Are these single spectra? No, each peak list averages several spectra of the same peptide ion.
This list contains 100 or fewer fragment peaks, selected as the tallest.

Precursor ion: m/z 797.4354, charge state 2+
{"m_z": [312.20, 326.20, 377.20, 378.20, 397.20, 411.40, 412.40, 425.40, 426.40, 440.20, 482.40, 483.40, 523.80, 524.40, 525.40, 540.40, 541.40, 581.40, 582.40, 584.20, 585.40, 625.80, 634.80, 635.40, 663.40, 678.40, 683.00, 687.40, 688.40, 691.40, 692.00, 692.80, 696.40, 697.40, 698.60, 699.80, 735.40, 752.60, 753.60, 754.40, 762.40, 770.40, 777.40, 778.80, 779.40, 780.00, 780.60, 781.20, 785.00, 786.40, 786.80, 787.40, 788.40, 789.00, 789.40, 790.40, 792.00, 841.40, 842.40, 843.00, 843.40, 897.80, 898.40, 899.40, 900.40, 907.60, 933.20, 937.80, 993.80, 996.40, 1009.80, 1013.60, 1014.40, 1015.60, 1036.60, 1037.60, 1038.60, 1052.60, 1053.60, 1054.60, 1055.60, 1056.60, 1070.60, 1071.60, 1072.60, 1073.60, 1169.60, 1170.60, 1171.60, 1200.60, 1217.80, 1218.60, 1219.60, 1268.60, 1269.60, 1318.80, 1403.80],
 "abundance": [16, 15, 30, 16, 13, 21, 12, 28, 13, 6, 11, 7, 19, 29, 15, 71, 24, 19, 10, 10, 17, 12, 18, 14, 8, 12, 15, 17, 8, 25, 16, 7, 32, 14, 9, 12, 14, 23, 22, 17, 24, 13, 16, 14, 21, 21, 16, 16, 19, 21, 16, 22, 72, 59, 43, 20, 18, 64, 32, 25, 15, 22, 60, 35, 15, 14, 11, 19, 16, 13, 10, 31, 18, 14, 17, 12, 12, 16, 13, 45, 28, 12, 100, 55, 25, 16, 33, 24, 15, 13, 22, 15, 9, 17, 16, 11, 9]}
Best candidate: LIVVVGDGPGFYTTR, confident
Modifications: none; Elemental formula: C74H116N18O21; Order not fixed by the main ion series: L1-V3, P9-G10, T14-R15
What each peak is:
326.20	b3
377.20	y3
425.40	b4
524.40	b5
540.40	y4
541.40	y4 M+1
581.40	b6
585.40	y11^2+
634.80	y12^2+
678.40	b7-H2O
687.40	y5
688.40	y5 M+1
696.40	b7
697.40	b7 M+1
735.40	b8-H2O
788.40	precursor-H2O^2+
841.40	y7
842.40	y7 M+1
898.40	y8
899.40	y8 M+1
907.60	b10
1013.60	y9
1014.40	y9 M+1
1036.60	b11-H2O
1037.60	b11-H2O M+1
1054.60	b11
1055.60	b11 M+1
1070.60	y10
1071.60	y10 M+1
1169.60	y11
1170.60	y11 M+1
1268.60	y12
1269.60	y12 M+1
1318.80	b13

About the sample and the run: Species sampled: Danio rerio. Dissociation method: CID. Fragment masses are of low resolution, good to about 0.5 m/z.